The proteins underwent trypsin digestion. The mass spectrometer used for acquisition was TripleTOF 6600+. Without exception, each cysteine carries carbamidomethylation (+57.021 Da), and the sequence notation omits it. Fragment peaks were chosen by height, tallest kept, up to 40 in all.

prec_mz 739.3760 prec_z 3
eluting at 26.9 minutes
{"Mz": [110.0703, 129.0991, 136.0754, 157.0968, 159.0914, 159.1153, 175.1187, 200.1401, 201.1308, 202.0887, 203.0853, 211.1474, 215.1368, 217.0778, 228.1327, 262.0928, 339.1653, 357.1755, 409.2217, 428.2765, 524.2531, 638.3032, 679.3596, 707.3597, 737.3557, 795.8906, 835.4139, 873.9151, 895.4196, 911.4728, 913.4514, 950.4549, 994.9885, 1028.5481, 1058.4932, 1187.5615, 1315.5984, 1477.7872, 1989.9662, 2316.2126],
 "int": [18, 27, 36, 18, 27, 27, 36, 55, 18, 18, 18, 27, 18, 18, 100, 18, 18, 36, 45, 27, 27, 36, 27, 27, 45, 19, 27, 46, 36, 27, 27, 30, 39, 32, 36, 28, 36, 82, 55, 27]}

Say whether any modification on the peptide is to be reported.
No modification to report.

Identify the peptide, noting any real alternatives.
NIELGVFKQEYSAVNDAYR
How sure: strong, 90%
Alternative assignments: none

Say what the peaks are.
[(175.1187, "y1 +R"), (409.2217, "y3 +AY"), (524.2531, "y4 +D"), (737.3557, "y6 +VN"), (895.4196, "y8 +SA"), (1058.4932, "y9 +Y"), (1315.5984, "y11 +QE"), (795.8906, "y13²⁺ +FK"), (873.9151, "y15²⁺ +GV"), (994.9885, "y17²⁺ +EL"), (228.1327, "b2 +NI"), (357.1755, "b3 +E"), (339.1653, "b3-H2O"), (200.1401, "a2"), (157.0968, "internal GV"), (136.0754, "imm Y")]

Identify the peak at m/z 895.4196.
The peak at m/z 895.4196 is the ion y8, which here means the last 8 residues (SAVNDAYR), charge 1+.